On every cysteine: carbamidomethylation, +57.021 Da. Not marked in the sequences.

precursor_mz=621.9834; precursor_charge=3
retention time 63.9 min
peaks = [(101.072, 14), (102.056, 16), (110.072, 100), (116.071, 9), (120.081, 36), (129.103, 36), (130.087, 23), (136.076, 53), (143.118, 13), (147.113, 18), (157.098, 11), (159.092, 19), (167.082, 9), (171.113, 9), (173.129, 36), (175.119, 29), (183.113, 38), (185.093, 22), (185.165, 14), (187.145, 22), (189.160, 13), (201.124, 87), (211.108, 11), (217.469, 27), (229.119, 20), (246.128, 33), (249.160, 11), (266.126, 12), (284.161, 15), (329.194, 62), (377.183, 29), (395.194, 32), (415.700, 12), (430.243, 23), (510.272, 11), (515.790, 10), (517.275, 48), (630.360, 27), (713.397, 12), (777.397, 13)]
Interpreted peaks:
175.119 y1 +R
329.194 y3 +PG
430.243 y4 +T
517.275 y5 +S
630.360 y6 +L
777.397 y7 +M[+15.9949]
510.272 y8++ +K[+114.0429]
229.119 b2 +EV
713.397 y7-CH4SO
211.108 b2-H2O
102.056 a1
201.124 a2
159.092 Imm-W
Plausible peptides: {"EVTTVWEK[+114.0429]M[+15.9949]LSTPGR": 0.99}
PTMs: a diglycine remnant of ubiquitin on K8 and oxidation on M9
Calculated mass: 1862.9196 Da
Error: +4.7 ppm
Matched intensity: 37%
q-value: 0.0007
Protein: TBC1 domain family member 1 (TBC1D1, Q86TI0)
Residues: 769-783
Measured neutral mass: 1862.928 Da
Stretches of unproven order: E1-V2, T3-E7, P13-G14

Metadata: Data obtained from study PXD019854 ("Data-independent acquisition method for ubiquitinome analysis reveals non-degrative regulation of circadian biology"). Sampled organism(s): Homo sapiens. Lysis in SDC buffer, reduction/alkylation, trypsin/LysC digestion; basic reversed-phase fractionation into 96 fractions concatenated into pools; K-ε-GG antibody diGly enrichment; nanoLC (50 cm C18) on Q Exactive HF-X, DDA Top12 HCD for library. Conditions of this sample: strain: U2OS; material: cells; treatment: MG132 (proteasome inhibitor); dose: 10 µM; time: 4 h; medium: DMEM with 10% fetal bovine serum; extract: diGly (K-ε-GG) antibody enrichment; fraction: pool P2. Proteins were digested with trypsin. Fragmentation technique: HCD.